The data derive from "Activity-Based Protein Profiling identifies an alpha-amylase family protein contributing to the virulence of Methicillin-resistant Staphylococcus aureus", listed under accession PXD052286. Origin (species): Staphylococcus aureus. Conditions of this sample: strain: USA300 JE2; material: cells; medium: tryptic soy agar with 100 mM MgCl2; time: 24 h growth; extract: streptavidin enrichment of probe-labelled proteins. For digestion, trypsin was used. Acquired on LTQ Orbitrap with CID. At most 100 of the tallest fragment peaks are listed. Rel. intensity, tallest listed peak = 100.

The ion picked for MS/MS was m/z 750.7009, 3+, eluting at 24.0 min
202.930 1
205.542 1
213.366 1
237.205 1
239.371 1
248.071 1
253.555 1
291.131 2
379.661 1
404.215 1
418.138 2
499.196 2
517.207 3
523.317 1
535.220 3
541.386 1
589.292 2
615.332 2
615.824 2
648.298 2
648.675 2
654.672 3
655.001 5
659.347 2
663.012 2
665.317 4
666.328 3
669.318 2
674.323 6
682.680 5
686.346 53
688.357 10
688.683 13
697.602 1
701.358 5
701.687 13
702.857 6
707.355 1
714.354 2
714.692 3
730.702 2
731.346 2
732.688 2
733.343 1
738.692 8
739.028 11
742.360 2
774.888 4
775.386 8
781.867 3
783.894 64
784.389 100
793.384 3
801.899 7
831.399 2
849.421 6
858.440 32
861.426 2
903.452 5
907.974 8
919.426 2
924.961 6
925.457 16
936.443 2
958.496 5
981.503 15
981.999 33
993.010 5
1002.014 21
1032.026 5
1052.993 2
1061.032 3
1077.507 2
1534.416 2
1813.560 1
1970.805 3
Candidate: SC(+57.02)STVIDRPMTVNTVNNDVK (prob. 0.99)
Modified residues: carbamidomethylation on C2
Monoisotopic mass: 2249.0780 Da
Share of listed intensity explained: 23%
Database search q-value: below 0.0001
Organism: Staphylococcus aureus
Precursor neutral mass: 2249.081 Da
Peak annotations: 589.292 y(5), 688.357 y(6), 903.452 y(8), 666.328 y(12)²⁺, 801.899 y(14)²⁺, 858.440 y(15)²⁺, 907.974 y(16)²⁺, 958.496 y(17)²⁺, 1002.014 y(18)²⁺, 248.071 b(2), 535.220 b(5), 648.298 b(6), 919.426 b(8), 674.323 b(12)²⁺, 731.346 b(13)²⁺, 781.867 b(14)²⁺, 831.399 b(15)²⁺, 793.384 y(14)-NH3²⁺, 993.010 y(18)-H2O²⁺, 418.138 b(4)-H2O, 517.207 b(5)-H2O, 665.317 b(12)-H2O²⁺, 936.443 b(17)-H2O²⁺